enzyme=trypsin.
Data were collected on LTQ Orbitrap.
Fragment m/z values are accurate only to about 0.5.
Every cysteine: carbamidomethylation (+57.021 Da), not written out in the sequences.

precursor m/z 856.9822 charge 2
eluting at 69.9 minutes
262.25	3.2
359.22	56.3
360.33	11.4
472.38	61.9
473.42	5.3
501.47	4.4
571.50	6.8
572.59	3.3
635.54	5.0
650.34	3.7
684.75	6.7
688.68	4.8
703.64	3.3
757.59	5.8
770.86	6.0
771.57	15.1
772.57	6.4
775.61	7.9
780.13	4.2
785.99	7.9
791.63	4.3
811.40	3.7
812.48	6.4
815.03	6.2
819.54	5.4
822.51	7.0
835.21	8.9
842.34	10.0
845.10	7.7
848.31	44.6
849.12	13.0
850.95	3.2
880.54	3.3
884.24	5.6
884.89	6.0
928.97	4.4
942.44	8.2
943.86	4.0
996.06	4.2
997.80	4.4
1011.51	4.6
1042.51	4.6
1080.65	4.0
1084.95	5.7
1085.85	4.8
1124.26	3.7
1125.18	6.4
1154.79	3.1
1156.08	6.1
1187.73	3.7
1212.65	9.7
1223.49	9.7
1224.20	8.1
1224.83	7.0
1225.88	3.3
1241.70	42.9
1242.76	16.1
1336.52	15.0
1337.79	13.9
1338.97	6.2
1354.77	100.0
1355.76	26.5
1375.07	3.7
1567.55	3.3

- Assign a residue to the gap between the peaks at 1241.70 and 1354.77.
  The distance between the peaks is 113.07, which fits the residue mass of leucine or isoleucine (L/I), 113.08.

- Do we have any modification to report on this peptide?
  No, none.

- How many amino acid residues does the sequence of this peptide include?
  Residues: 16.

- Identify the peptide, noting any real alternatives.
  VTNWGASILSLVIPDK
Confidence: 99%

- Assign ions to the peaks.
  262.25 -> y2, 359.22 -> y3, 360.33 -> y3 M+1, 472.38 -> y4, 571.50 -> y5, 572.59 -> y5 M+1, 771.57 -> y7, 772.57 -> y7 M+1, 811.40 -> b8-H2O, 812.48 -> b8-NH3, 848.31 -> precursor-H2O++, 942.44 -> b9, 997.80 -> y9, 1011.51 -> b10-H2O, 1212.65 -> y12, 1223.49 -> b12-H2O, 1224.83 -> b12-NH3, 1225.88 -> b12-NH3 M+1, 1241.70 -> b12, 1242.76 -> b12 M+1, 1337.79 -> b13-NH3, 1338.97 -> b13-NH3 M+1, 1354.77 -> b13, 1355.76 -> b13 M+1